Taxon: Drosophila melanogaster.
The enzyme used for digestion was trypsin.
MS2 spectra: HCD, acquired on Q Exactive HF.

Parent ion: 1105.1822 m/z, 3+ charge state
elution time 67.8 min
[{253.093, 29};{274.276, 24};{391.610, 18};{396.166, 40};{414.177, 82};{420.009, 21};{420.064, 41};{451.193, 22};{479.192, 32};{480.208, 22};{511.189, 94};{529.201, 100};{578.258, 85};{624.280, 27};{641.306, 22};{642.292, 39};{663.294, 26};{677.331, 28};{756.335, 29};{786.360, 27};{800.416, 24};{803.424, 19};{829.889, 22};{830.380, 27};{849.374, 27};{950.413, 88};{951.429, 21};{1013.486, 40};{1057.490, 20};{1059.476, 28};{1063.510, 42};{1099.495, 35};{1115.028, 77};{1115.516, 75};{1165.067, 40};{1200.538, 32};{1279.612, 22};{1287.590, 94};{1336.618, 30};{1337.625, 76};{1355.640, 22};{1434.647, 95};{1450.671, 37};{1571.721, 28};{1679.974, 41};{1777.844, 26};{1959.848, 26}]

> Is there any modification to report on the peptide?
Yes. Modification list: carbamidomethylation on C24.

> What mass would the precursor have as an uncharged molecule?
A neutral mass of 3312.525 Da follows from (m/z − 1.00728) × 3.

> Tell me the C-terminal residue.
R, that is, arginine.

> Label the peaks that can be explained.
253.093 [int. HD] | 396.166 [b3-H2O] | 414.177 [b3] | 511.189 [b4-H2O] | 529.201 [b4] | 624.280 [b5-H2O] | 642.292 [b5] | 663.294 [y5] | 756.335 [b6] | 786.360 [y12++] | 829.889 [y13++] | 849.374 [y6] | 950.413 [y7] | 1057.490 [b19++] | 1063.510 [y8] | 1099.495 [precursor-NH3+++] | 1115.028 [y19++] | 1200.538 [y9] | 1279.612 [y22++] | 1287.590 [y10] | 1336.618 [y23++] | 1337.625 [b12-NH3] | 1434.647 [y11] | 1450.671 [y25++] | 1571.721 [y12] | 1959.848 [y16]

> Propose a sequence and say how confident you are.
EFHDINTEVLGVSVDSHFSHLTWC[+57.0215]NVDR
Certainty: confident, 99%
Close rivals: none close